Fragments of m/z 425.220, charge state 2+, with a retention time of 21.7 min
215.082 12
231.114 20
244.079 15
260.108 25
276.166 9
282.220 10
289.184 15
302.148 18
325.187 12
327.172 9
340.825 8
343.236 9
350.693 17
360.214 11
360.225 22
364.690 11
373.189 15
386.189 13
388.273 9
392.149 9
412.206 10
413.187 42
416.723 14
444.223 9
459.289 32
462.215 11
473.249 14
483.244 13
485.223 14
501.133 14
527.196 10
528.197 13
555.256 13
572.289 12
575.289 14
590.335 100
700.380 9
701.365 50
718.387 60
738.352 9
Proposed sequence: MQMVAAAK
ID confidence: 0.99
PTMs: none; Matched intensity: 46%; Bond coverage: 5 of 7; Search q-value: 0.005; Protein's organism: Caulobacter vibrioides; Observed mass: 848.425 Da; Peptide ends: one end was not made by the enzyme; Stretches of unproven order: A6-K8
Matched peaks:
| m/z | ion |
|---|---|
| 289.18 | y3 +AAK |
| 360.23 | y4 +A |
| 459.29 | y5 +V |
| 590.34 | y6 +M |
| 718.39 | y7 +Q |
| 260.11 | b2 +MQ |
| 701.37 | y7-17 |
| 231.11 | int. MV |
| 373.19 | int. MVAA |

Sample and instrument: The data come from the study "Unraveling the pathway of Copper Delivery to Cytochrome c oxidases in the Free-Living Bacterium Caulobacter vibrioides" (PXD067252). The sample under study is from Caulobacter vibrioides NA1000. Sample conditions: strain: NA1000; material: whole cells. Digest: trypsin. The data come from timsTOF Pro.